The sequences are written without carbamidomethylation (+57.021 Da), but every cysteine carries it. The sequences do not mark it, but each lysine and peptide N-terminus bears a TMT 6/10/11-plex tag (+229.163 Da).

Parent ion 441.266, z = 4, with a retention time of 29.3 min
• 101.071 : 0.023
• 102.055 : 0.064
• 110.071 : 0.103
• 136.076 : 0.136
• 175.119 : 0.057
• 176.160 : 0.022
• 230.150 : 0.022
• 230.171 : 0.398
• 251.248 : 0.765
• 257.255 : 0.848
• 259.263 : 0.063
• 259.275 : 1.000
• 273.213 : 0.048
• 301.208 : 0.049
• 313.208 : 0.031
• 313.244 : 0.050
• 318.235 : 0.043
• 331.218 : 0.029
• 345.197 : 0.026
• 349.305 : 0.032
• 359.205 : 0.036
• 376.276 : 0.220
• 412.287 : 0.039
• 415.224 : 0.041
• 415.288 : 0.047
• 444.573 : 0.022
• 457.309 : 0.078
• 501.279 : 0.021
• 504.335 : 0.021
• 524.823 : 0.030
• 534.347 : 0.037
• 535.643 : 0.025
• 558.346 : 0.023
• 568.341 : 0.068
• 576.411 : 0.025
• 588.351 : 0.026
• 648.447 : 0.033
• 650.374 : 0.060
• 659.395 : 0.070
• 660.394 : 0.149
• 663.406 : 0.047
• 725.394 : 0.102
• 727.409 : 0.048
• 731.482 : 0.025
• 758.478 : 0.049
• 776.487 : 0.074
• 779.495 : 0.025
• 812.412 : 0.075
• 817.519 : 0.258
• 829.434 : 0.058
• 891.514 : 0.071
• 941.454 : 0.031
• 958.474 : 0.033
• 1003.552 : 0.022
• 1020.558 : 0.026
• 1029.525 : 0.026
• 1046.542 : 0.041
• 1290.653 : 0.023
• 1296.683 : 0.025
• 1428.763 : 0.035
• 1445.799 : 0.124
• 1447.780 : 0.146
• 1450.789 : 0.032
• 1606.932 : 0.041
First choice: ARQEDEAKK - probable, 90%
Matched intensity: 20%
Cleavages seen: 7 of 8
Protein match: 26S proteasome non-ATPase regulatory subunit 4 (MGAL_10B053420, A0A8B6FUD2)
Location: 228-236
Protein's organism: Mytilus galloprovincialis
Fragment ions: 230.171 tag ion | 376.276 y1 | 457.309 b2 | 812.412 b5-17 | 568.341 b3-17 | 102.055 Imm-E | 829.434 b5 | 301.208 b1 | 273.213 a1 | 415.224 b5^2+ | 958.474 b6 | 941.454 b6-17 | 524.823 y5^2+ | 1029.525 b7 | 101.071 Imm-Q

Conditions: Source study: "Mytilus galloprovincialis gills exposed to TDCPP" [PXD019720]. Species: Mytilus galloprovincialis. Experimental condition: run type: fraction series; material: gills; mixed conditions: control, solvent control (acetone) and TDCPP 10 µg/L at 7 and 28 days; extract: high pH reversed-phase peptide fraction; fraction: fraction 4. The protease here was trypsin. For these measurements the instrument was LTQ Orbitrap Elite.